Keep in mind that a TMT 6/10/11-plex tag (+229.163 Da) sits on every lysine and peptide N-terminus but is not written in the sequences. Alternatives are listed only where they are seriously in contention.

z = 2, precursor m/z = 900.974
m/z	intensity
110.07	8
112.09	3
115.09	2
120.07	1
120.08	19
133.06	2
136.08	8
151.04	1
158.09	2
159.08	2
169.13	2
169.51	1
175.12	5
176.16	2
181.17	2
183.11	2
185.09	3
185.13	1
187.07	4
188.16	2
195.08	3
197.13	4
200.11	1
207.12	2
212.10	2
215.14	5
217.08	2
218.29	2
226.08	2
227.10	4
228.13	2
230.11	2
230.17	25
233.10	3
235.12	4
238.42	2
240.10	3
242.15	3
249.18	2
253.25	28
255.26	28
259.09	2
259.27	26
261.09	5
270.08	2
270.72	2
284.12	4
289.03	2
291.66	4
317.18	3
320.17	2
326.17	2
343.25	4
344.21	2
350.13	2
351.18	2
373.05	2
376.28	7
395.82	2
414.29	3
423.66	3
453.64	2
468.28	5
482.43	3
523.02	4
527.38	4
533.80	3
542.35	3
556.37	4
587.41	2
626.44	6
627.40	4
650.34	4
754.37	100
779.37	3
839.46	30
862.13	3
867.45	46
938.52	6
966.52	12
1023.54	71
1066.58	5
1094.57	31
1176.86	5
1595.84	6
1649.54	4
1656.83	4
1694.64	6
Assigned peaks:
imm(H) 110.07
y1 120.07
int(AI) 185.13
int(LT-H2O) 197.13
int(LT) 215.14
int(VGA) 228.13
cleaved tag 230.17
int(ME-CO) 233.10
int(GAI) 242.15
int(ME) 261.09
b2 468.28
b5 754.37
a6 839.46
b6 867.45
a7 938.52
b7 966.52
b8 1023.54
a9 1066.58
b9 1094.57
Matches:
#1 THNGDIVGAIMELTT	probable
Modified residues: only the fixed ones; Molecular formula: C74[13C]4H130N19[15N]O26S; Monoisotopic mass: 1799.9290 Da; Bonds covered: 7 of 14; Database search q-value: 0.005; Protein: NAC-A/B domain-containing protein (KIW84_052230, A0A9D5AEM8); Stretches of unproven order: T1-H2, N3-D5, I10-T14

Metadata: The sample was sourced from Lathyrus oleraceus subsp. oleraceus. Recorded for this sample: material: seed protein isolate. Protease: trypsin. MS used: Q Exactive.